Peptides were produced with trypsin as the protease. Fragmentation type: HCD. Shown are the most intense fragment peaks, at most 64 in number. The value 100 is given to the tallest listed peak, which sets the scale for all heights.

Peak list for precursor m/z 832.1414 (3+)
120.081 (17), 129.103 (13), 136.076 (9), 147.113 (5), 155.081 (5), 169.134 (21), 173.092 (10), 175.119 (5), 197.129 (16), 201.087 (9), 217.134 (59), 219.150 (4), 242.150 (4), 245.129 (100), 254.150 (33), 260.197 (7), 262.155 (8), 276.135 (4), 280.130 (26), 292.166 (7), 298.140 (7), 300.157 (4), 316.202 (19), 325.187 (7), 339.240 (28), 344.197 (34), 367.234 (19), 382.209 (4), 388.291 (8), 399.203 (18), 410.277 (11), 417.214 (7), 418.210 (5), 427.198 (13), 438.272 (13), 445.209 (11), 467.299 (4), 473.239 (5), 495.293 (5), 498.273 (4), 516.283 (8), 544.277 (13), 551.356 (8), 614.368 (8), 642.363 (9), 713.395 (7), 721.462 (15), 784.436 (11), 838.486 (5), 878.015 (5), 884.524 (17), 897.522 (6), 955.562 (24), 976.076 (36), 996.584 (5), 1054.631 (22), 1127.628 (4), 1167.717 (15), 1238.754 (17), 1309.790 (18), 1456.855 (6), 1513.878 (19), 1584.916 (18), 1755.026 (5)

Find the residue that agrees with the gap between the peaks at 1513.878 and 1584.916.
Subtraction gives 71.038, which matches the residue mass of alanine (A) (71.037).

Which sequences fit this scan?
{"EAPFVPVGIAGFAAIVAYGLYKLK": "firm"}

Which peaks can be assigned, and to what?
120.081,imm. F
129.103,y1-18
136.076,imm. Y
147.113,y1
169.134,VP-28 internal
173.092,a2
197.129,VP internal
201.087,b2
217.134,PF-28 internal
242.150,GIA internal
245.129,PF internal
254.150,PVG internal
260.197,y2
276.135,AGF internal
280.130,b3-18
292.166,YK internal
298.140,b3
344.197,PFV internal
367.234,PVGI internal
388.291,y3
417.214,a4
427.198,b4-18
438.272,PVGIA internal
445.209,b4
495.293,PVGIAG internal
516.283,a5
544.277,b5
551.356,y4
721.462,y6
878.015,y17^2
884.524,y7
955.562,y8
976.076,y19^2
1054.631,y9
1167.717,y10
1238.754,y11
1309.790,y12
1456.855,y13
1513.878,y14
1584.916,y15
1755.026,y17

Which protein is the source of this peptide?
HIG1 domain family member 1A, mitochondrial (HIGD1A, Q9Y241, Homo sapiens), residues 26 to 49.

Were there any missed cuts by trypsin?
Missed cleavages: 1; C-terminal to K22.